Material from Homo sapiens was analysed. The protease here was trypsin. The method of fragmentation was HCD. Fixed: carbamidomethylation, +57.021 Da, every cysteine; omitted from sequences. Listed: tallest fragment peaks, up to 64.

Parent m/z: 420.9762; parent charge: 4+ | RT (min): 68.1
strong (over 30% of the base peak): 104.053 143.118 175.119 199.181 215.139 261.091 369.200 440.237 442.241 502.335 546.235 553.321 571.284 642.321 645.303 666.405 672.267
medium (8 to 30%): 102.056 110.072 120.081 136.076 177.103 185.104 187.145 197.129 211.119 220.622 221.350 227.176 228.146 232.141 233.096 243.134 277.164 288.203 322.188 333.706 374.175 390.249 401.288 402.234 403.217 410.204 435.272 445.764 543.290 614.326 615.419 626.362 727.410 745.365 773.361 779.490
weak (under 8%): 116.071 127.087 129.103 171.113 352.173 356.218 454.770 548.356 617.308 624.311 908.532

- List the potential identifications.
  ARVDEAMELIIAHGR [high]

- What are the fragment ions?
  102.056 -> immonium E | 104.053 -> immonium M | 110.072 -> immonium H | 175.119 -> y1 | 185.104 -> y3^2 | 199.181 -> internal LI-28 | 211.119 -> b2-17 | 215.139 -> internal EL-28 | 220.622 -> y4^2 | 227.176 -> internal LI | 228.146 -> b2 | 232.141 -> y2 | 233.096 -> internal ME-28 | 243.134 -> internal EL | 261.091 -> internal ME | 277.164 -> y5^2 | 322.188 -> internal IAH | 333.706 -> y6^2 | 352.173 -> y3-17 | 356.218 -> internal ELI | 369.200 -> y3 | 374.175 -> internal MEL | 390.249 -> y7^2 | 403.217 -> y14^4 | 435.272 -> internal IIAH | 440.237 -> y4 | 442.241 -> b4 | 445.764 -> y8-18^2 | 454.770 -> y8^2 | 543.290 -> a5 | 553.321 -> y5 | 571.284 -> b5 | 614.326 -> a6 | 624.311 -> b6-18 | 642.321 -> b6 | 666.405 -> y6 | 745.365 -> a7 | 773.361 -> b7 | 779.490 -> y7 | 908.532 -> y8